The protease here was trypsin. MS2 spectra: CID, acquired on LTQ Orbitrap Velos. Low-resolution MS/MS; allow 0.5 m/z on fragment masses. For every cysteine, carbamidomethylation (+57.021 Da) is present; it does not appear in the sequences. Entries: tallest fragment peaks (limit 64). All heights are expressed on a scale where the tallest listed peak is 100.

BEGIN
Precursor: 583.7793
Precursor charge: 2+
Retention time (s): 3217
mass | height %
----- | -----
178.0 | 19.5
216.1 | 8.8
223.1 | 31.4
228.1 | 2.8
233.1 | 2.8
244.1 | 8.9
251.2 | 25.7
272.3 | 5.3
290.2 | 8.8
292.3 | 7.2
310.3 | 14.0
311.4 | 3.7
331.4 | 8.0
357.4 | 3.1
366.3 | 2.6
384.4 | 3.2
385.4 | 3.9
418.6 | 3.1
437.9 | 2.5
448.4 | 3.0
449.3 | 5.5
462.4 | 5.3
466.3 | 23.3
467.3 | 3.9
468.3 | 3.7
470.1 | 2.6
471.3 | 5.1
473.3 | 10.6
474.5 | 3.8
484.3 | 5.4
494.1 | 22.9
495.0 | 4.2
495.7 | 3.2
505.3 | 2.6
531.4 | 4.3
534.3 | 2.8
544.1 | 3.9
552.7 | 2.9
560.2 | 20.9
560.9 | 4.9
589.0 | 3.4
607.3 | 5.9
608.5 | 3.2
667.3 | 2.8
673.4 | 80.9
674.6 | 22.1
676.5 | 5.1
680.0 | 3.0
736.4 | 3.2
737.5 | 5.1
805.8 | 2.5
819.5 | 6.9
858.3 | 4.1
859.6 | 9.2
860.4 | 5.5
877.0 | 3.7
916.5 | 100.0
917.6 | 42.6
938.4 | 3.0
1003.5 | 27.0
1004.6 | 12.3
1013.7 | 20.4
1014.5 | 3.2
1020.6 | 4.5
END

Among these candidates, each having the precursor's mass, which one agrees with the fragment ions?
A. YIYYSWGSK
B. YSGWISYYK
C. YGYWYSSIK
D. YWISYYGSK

The answer is B. How many b and y ions match? 2 for A, 11 for B, 4 for C and 2 for D.

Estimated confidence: almost certain, 99%
Ions assigned: 223.1 a2; 251.2 b2; 290.2 b3-H2O; 292.3 y2-H2O; 310.3 y2; 473.3 y3; 474.5 y3 M+1; 494.1 b4; 495.0 b4 M+1; 560.2 y4; 607.3 b5; 673.4 y5; 674.6 y5 M+1; 859.6 y6; 916.5 y7; 917.6 y7 M+1; 1003.5 y8; 1004.6 y8 M+1; 1020.6 b8